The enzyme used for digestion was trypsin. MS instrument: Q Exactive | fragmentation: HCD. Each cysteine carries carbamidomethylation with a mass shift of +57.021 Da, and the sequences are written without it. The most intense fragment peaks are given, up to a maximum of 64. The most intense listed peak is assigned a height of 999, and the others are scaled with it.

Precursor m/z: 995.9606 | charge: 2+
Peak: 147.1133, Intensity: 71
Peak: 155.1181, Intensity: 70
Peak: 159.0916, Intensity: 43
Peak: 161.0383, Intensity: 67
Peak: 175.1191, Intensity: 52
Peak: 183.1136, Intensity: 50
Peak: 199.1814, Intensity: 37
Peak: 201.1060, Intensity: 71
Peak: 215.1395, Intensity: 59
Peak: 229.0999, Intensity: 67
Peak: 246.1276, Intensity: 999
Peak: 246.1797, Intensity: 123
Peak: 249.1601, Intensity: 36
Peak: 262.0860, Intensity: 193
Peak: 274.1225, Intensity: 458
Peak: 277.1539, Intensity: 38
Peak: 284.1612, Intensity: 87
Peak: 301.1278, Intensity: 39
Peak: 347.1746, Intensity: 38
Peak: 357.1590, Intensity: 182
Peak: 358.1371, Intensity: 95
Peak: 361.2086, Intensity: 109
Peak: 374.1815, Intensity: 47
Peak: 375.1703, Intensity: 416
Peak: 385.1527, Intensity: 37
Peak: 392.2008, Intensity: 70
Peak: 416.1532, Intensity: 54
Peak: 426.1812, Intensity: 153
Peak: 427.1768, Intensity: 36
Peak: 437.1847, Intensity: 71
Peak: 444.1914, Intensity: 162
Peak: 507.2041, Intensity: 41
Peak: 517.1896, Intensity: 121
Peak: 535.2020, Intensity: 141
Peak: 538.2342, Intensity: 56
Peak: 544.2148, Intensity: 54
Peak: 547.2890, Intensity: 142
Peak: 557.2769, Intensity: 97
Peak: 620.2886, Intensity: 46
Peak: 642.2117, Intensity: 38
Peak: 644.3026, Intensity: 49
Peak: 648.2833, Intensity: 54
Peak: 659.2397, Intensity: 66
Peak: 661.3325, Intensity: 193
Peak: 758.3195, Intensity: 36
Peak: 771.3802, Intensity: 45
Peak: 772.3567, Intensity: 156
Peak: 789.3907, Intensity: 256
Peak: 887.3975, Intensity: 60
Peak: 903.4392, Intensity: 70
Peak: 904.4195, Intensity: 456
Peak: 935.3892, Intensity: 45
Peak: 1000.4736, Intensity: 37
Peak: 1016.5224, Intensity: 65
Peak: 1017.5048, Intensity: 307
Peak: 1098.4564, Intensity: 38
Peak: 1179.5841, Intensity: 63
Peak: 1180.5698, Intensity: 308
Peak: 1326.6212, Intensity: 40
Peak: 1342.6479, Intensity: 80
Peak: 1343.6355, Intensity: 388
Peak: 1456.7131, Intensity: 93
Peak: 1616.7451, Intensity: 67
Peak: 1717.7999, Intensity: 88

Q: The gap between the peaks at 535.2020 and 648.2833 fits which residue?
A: They sit 113.0813 apart, and that matches leucine or isoleucine (L/I) (residue mass 113.0841).

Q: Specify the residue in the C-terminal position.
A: That is lysine (K).

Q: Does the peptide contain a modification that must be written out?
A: Yes, namely deamidation on N9.

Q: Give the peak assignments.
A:
y1 +K: 147.1133
y2 +V: 246.1797
y3 +D: 361.2086
y4 +W: 547.2890
y5 +N: 661.3325
y6 +Q: 789.3907
y7 +N[Deamidated]: 904.4195
y8 +L: 1017.5048
y9 +Y: 1180.5698
y10 +Y: 1343.6355
y11 +I: 1456.7131
y12 +C: 1616.7451
y13 +T: 1717.7999
b2 +CI: 274.1225
b3 +T: 375.1703
b4 +C: 535.2020
b5 +I: 648.2833
y5-NH3: 644.3026
y6-H2O: 771.3802
y7-NH3: 887.3975
y8-NH3: 1000.4736
b3-H2O: 357.1590
b4-H2O: 517.1896
a2: 246.1276
a3: 347.1746
a4: 507.2041
a5: 620.2886
int. IT: 215.1395
int. IY-CO: 249.1601
int. TC: 262.0860
int. IY: 277.1539
int. NW: 301.1278
int. N[Deamidated]QN: 358.1371
int. CIY: 437.1847
int. TCIY: 538.2342
int. N[Deamidated]QNW: 544.2148
imm W: 159.0916

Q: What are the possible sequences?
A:
- CITCIYYLN[Deamidated]QNWDVK 99%

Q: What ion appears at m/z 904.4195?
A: Peak m/z 904.4195 -> y7: the last 7 residues (NQNWDVK), charge 1+.

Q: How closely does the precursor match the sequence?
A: m/z calculated: 995.9555. Resulting error: +5.1 ppm.

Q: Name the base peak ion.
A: Peak m/z 246.1276 -> a2: the first 2 residues (CI), charge 1+, minus CO.